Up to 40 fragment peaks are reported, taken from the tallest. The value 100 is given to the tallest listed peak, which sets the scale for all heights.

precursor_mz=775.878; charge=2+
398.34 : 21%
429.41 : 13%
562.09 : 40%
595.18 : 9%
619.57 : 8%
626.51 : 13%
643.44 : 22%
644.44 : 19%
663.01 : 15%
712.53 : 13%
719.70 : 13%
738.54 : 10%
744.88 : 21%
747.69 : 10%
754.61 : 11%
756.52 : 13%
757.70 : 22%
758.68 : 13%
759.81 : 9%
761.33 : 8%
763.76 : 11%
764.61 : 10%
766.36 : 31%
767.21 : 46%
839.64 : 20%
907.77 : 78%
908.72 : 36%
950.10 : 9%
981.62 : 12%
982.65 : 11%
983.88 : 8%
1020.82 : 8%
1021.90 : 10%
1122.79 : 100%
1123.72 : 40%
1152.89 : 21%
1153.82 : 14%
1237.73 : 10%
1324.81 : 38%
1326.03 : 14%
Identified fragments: b4 = 429.41, y9^2 = 562.09, y10^2 = 619.57, y11^2 = 663.01, b7 = 712.53, y12^2 = 719.70, y5 = 738.54, parent-H2O^2 = 767.21, y6 = 839.64, b9-H2O = 981.62, y9 = 1122.79, y9 M+1 = 1123.72, y10 = 1237.73, y11 = 1324.81
Proposed peptide: LLSDPGETWETFR (confident)
Modified residues: none; Molecular formula: C70H103N17O23; Bond coverage: 6 of 12; Organism: Selaginella moellendorffii; Observed mass: 1549.741 Da; Order not shown by the fragments: P5-E7, W9-R13

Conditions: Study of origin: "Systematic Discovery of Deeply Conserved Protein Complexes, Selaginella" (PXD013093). Biological source: Selaginella moellendorffii. The sample: run type: fraction series; material: green tissue; extract: native protein extract, size exclusion chromatography; fraction: SEC fraction 30. Digest: trypsin. Recorded on Orbitrap Fusion Lumos. Fragment m/z values are accurate only to about 0.5.